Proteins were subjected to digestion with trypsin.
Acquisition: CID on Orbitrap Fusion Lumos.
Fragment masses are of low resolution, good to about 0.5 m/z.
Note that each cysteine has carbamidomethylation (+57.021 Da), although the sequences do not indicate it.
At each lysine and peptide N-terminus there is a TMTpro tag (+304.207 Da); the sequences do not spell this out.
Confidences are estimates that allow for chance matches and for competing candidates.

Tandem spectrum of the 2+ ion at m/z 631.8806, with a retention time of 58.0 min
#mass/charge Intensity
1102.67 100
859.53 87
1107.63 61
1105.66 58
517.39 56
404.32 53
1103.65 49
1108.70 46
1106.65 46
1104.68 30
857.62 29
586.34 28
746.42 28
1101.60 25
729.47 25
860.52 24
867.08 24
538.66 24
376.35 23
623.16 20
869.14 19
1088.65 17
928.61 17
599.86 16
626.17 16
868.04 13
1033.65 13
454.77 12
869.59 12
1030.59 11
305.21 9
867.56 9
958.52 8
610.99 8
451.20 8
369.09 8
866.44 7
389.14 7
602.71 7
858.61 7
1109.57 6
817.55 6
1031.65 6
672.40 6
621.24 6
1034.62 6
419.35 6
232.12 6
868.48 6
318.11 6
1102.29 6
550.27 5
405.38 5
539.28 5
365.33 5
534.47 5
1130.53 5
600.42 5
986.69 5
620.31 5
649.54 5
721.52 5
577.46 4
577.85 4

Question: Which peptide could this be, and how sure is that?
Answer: VIIVQACR - 99%

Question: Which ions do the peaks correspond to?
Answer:
m/z 746.42: y6
m/z 859.53: y7
m/z 404.32: b1
m/z 517.39: b2
m/z 729.47: b4
m/z 857.62: b5
m/z 928.61: b6
m/z 1088.65: b7
m/z 318.11: y2-NH3
m/z 389.14: y3-NH3
m/z 376.35: a1
m/z 623.16: precursor-H2O++
m/z 405.38: b1 M+1
m/z 858.61: b5 M+1
m/z 860.52: y7 M+1

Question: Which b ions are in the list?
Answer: b1, b2, b4, b5, b6 and b7.

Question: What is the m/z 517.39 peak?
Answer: mz=517.39; ion=b2; description=the first 2 residues (VI), charge 1+